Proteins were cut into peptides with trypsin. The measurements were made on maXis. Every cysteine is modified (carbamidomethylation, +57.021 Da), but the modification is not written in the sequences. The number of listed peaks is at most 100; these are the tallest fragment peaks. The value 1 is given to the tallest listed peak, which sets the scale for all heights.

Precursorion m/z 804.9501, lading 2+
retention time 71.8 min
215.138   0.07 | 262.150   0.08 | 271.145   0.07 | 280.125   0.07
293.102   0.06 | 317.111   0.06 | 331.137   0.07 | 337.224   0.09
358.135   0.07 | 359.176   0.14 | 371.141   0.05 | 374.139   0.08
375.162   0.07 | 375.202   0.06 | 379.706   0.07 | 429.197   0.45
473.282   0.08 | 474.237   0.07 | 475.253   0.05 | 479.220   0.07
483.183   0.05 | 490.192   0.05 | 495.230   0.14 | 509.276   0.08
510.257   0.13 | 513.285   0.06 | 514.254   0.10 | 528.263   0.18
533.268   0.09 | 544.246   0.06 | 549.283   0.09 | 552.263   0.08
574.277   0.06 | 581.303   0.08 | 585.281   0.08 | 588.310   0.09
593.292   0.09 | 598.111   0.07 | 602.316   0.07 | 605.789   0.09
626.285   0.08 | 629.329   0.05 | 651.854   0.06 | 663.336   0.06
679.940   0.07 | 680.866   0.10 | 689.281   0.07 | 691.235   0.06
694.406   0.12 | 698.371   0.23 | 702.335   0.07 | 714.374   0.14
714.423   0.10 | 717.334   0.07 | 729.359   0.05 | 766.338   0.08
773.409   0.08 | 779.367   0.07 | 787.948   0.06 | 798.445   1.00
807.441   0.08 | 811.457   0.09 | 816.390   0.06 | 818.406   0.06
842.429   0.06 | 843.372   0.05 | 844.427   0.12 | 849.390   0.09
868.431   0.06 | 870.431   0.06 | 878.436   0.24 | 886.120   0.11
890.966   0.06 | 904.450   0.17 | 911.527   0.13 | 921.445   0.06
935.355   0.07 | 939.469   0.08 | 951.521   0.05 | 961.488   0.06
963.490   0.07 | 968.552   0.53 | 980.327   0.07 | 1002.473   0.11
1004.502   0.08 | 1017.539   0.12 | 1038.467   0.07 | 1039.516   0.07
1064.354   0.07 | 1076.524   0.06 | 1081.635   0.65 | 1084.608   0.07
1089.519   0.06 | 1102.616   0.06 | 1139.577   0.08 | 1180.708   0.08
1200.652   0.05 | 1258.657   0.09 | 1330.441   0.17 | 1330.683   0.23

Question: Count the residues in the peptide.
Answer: Peptide length = 15 residues.

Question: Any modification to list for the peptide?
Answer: No modifications to list.

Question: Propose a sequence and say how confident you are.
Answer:
* DLAEVIGIPIDALNR (very high)

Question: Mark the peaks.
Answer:
473.28,y4+
588.31,y5+
798.45,y7+
911.53,y8+
968.55,y9+
1081.64,y10+
1180.71,y11+
429.20,b4+
528.26,b5+
698.37,b7+
811.46,b8+
951.52,y9-NH3+
510.26,b5-H2O+

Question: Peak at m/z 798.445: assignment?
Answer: The m/z 798.445 peak is y7+, meaning the last 7 residues (PIDALNR), charge 1+.

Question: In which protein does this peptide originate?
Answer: Anaphase-promoting complex subunit 2 (APC2, Q8H1U5), residues 721 to 735 (other genes whose proteins hold it: 1).